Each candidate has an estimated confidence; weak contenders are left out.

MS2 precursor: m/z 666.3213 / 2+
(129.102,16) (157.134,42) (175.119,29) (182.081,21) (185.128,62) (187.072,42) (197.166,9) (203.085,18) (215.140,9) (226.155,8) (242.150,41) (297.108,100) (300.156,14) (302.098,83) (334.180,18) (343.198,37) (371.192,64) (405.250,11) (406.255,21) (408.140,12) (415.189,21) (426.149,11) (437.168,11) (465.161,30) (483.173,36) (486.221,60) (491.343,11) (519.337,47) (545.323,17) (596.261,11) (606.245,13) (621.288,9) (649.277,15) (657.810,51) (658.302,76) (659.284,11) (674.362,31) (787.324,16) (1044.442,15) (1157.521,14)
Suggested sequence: REEQDEWALR (prob. 0.99)
Chemical formula: C56H86N18O20
Intensity explained: 17%
Bond coverage: 5 of 9
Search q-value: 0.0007
Measured neutral mass: 1330.628 Da
Specificity: one end was not made by the enzyme
Residues the ladder does not order: R1-E3, Q4-D5, W7-A8
Labelled peaks:
- precursor-NH3^2+, 657.810
- y5, 674.362
- y1, 175.119
- b3, 415.189
- y4, 545.323
- b6, 787.324
- b8, 1044.442
- b9, 1157.521

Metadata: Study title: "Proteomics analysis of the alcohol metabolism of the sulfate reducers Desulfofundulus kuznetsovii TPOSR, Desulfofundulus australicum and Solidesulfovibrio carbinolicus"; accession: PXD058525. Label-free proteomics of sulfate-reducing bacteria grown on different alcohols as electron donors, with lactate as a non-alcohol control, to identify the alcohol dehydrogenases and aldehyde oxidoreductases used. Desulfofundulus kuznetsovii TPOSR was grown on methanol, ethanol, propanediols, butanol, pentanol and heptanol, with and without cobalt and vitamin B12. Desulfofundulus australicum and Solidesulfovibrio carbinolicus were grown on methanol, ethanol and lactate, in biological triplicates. Protease: trypsin. Instrument: Orbitrap Exploris 480 (fragmentation by HCD).